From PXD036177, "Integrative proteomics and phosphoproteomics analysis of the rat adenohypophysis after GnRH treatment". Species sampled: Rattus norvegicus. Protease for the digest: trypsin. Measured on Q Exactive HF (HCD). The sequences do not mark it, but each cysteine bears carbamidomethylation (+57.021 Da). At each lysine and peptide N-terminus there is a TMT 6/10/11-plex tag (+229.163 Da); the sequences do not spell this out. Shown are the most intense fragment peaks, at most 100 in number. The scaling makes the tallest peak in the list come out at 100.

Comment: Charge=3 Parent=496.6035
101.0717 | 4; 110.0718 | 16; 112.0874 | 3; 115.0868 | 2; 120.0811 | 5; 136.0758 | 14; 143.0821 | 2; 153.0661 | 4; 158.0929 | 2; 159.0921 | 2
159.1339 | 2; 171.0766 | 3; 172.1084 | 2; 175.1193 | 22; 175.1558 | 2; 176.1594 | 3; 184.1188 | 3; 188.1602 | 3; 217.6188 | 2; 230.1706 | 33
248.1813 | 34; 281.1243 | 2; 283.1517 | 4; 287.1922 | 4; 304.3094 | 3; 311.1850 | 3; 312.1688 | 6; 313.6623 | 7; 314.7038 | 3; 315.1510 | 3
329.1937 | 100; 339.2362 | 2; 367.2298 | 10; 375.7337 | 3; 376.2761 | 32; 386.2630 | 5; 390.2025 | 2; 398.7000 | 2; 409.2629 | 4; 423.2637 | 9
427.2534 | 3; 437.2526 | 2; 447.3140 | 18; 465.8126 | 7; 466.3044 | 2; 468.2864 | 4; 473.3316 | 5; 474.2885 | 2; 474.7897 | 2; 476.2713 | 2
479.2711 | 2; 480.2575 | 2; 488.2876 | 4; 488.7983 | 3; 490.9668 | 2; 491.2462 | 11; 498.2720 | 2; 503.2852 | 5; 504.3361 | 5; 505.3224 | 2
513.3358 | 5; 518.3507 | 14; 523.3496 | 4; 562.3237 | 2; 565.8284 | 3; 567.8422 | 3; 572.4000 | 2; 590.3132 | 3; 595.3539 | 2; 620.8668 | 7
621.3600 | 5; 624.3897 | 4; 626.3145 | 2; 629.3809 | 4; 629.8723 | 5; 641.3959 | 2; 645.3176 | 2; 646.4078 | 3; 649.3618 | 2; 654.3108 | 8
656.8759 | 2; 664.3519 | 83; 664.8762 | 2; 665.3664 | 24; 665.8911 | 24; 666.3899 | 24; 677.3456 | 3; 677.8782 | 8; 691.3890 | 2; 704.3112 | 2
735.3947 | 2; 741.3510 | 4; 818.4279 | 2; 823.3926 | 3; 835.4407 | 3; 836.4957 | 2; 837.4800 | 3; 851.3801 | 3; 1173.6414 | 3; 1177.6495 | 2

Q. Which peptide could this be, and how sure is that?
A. GM[Oxidation]GYSTQAAK - 99%

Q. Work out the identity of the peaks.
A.
m/z 101.0717: imm Q
m/z 136.0758: imm Y
m/z 230.1706: cleaved tag
m/z 287.1922: b1
m/z 376.2761: y1
m/z 427.2534: b3-CH4SO
m/z 447.3140: y2
m/z 491.2462: b3
m/z 518.3507: y3
m/z 590.3132: b4-CH4SO
m/z 626.3145: a4
m/z 629.3809: y4-NH3
m/z 646.4078: y4
m/z 654.3108: b4
m/z 677.3456: b5-CH4SO
m/z 741.3510: b5

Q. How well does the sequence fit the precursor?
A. Error +2.1 ppm vs. calculated m/z 496.6025.